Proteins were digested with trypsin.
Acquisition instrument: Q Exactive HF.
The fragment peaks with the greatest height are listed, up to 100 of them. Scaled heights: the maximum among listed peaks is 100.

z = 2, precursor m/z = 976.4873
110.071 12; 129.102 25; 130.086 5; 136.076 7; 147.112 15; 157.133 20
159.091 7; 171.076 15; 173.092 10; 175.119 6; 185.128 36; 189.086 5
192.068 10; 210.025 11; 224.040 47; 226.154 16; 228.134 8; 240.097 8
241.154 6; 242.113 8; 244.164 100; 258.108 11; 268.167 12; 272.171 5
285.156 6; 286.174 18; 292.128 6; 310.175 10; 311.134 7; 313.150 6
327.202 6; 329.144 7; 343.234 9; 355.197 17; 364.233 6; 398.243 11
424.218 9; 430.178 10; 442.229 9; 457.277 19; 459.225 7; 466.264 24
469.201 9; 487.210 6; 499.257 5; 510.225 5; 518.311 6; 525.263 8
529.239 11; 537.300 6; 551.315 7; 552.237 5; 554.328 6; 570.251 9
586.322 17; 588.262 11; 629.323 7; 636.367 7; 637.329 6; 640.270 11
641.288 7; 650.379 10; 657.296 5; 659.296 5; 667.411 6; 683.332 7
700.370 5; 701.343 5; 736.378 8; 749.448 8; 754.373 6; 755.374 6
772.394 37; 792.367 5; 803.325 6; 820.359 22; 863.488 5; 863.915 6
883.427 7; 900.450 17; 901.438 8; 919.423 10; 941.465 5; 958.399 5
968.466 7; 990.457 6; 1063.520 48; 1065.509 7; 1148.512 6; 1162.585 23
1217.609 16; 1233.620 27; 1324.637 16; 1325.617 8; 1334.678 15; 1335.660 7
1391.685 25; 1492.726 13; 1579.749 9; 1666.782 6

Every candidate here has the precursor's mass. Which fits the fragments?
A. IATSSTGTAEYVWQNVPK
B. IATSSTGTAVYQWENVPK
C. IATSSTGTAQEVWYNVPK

Which one? B, IATSSTGTAVYQWENVPK.

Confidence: confident, 99%
Peak assignments:
y1	147.112
y2	244.164
y3	343.234
y4	457.277
y5	586.322
y6	772.394
y7	900.450
y8	1063.520
y9	1162.585
y10	1233.620
y11	1334.678
y12	1391.685
y13	1492.726
y14	1579.749
y15	1666.782
b2	185.128
b3	286.174
y1-H2O	129.102
y1-NH3	130.086
y2-H2O	226.154
y6-H2O	754.373
y6-NH3	755.374
y7-NH3	883.427
b3-H2O	268.167
b4-H2O	355.197
b5-H2O	442.229
b8-H2O	701.343
a2	157.133
int(TS-H2O)	171.076
int(AT)	173.092
int(TS)	189.086
int(YQ)	292.128
int(WENV)	529.239
Imm-Y	136.076
Imm-W	159.091